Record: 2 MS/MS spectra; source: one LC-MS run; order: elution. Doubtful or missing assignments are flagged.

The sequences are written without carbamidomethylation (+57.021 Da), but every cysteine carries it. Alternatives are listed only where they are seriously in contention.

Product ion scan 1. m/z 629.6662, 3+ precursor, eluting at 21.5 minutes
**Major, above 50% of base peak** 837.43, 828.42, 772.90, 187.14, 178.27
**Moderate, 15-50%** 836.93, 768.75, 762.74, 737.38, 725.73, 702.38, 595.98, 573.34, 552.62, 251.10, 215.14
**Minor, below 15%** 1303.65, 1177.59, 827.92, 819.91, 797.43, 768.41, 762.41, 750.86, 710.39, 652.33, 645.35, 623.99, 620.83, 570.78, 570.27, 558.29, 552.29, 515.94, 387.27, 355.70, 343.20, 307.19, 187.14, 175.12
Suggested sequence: TLQAGLS[Dehydrated]SNHVSHGEVLR (prob. 0.45) or TLQAGLSS[Dehydrated]NHVSHGEVLR (prob. 0.40)
The fragments leave the site open.
Interpreted peaks (best match):
y1: 175.12
a2: 187.14
b2: 215.14
b3: 343.20
y6^2+: 355.70
y3: 387.27
y16^3+: 558.29
y5: 573.34
y17^3+: 595.98
parent-NH3^3+: 623.99
y12^2+: 652.33
y6: 710.39
y14^2+: 737.38
b15^2+: 750.86
y15^2+: 772.90
y7: 797.43
y16-H2O^2+: 827.92
y16-NH3^2+: 828.42
y16^2+: 836.93
y16^2+ M+1: 837.43
b12: 1177.59
y12: 1303.65

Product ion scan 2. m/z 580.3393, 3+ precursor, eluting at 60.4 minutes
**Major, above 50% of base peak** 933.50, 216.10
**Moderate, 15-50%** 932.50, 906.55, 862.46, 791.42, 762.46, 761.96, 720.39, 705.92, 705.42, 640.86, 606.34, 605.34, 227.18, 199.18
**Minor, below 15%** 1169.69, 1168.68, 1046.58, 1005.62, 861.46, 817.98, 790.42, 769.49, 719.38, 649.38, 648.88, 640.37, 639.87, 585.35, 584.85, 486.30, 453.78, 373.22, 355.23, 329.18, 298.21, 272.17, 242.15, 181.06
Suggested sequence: SQLLQLRTQRPLER selected as M+1 (prob. 0.60)
Interpreted peaks:
b2: 216.10
b3: 329.18
y9^2+: 584.85
y9^2+ M+1: 585.35
y10-H2O^2+: 639.87
y10-NH3^2+: 640.37
y10-NH3^2+ M+1: 640.86
y10^2+: 648.88
y10^2+ M+1: 649.38
y11^2+: 705.42
y11^2+ M+1: 705.92
y12^2+: 761.96
y12^2+ M+1: 762.46
y9: 1168.68
y9 M+1: 1169.69

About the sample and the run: Protease for the digest: trypsin. Instrument = Orbitrap Fusion Lumos.